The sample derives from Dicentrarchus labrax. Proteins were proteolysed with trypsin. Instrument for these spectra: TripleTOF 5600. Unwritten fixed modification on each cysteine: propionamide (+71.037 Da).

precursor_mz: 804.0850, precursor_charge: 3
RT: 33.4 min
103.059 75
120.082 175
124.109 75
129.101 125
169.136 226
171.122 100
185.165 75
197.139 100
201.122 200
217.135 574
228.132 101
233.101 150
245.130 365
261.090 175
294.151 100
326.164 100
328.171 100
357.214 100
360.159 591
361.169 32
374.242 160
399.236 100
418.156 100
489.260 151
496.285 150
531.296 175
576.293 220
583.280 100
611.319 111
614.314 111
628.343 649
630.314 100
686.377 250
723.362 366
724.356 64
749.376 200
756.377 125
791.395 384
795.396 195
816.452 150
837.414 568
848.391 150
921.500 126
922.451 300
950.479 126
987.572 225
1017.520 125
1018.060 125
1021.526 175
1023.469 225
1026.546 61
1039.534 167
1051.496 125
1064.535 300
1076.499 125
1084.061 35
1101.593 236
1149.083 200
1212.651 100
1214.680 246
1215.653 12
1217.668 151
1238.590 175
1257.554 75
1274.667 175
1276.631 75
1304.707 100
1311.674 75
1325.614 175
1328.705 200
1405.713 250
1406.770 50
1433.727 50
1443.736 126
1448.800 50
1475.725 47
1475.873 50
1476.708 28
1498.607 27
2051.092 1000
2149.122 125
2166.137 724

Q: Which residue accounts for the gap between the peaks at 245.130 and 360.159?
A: Subtraction gives 115.029, which matches the residue mass of aspartate (D) (115.027).

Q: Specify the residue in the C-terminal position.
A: Lysine, written K.

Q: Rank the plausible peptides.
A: IMDPIERPSPPLNLNFSDQVK
Estimated probability: 0.99
Not ruled out: none in contention

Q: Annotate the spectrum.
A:
- 120.082: immonium F
- 129.101: y1-H2O
- 217.135: a2
- 228.132: int(LN)
- 245.130: b2
- 357.214: y3-NH3
- 360.159: b3
- 374.242: y3
- 399.236: int(IER)
- 489.260: y4
- 496.285: int(PIER)
- 576.293: y5
- 686.377: y12(2+)
- 723.362: y6
- 837.414: y7
- 950.479: y8
- 1017.520: y18-NH3(2+)
- 1021.526: b9-H2O
- 1039.534: b9
- 1064.535: y9
- 1149.083: y20(2+)
- 1274.667: y11
- 1328.705: b12-H2O
- 1443.736: b13-NH3
- 2051.092: y18
- 2149.122: y19-NH3
- 2166.137: y19

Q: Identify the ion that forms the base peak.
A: The peak at m/z 2051.092 is the ion y18, which here means the last 18 residues (PIERPSPPLNLNFSDQVK), charge 1+.